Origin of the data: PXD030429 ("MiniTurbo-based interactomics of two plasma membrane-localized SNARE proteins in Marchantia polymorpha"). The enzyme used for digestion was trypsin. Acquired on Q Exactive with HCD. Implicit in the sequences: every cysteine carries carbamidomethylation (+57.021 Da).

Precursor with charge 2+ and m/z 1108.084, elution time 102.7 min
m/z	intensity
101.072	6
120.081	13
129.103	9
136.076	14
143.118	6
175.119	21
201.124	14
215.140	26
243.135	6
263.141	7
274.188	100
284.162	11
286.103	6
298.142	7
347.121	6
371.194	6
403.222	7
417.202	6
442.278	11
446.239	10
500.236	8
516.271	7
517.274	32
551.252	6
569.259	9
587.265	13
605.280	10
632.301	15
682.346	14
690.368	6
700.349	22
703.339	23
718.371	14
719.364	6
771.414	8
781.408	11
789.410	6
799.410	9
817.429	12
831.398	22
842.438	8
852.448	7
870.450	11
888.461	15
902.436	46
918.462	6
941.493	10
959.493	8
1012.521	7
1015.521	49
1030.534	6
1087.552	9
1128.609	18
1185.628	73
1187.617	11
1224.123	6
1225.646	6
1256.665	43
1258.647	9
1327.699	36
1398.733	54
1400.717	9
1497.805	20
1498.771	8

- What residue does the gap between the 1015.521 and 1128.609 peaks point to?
  A difference of 113.088 is observed; it matches leucine or isoleucine (L/I), residue mass 113.084.

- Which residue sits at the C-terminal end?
  Residue: arginine (R).

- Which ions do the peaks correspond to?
  101.072 [Q immonium], 175.119 [y1], 201.124 [internal SL], 215.140 [internal TL], 274.188 [y2], 284.162 [b3-H2O], 403.222 [b4], 417.202 [internal LTDS], 446.239 [y4], 500.236 [b5-H2O], 517.274 [y5], 587.265 [b6-H2O], 605.280 [b6], 632.301 [y6], 690.368 [a7], 700.349 [b7-H2O], 703.339 [y7], 718.371 [b7], 817.429 [b8], 831.398 [y8], 870.450 [b9-H2O], 888.461 [b9], 902.436 [y9], 941.493 [b10-H2O], 1015.521 [y10], 1030.534 [b11], 1128.609 [y11], 1185.628 [y12], 1256.665 [y13], 1327.699 [y14], 1398.733 [y15], 1497.805 [y16]

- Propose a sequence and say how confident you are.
  STLTDSLVAAAGIIAQADAGDVR
Reliability: confident, 99%

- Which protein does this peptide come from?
  Tr-type G domain-containing protein (AXG93_1040s1360, A0A176VGF7), residues 33 to 55.

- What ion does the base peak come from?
  Assignment for m/z 274.188: y2, i.e. the last 2 residues (VR), charge 1+.

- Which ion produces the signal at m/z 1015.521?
  Peak at m/z 1015.521, assigned y10: the last 10 residues (IAQADAGDVR), charge 1+.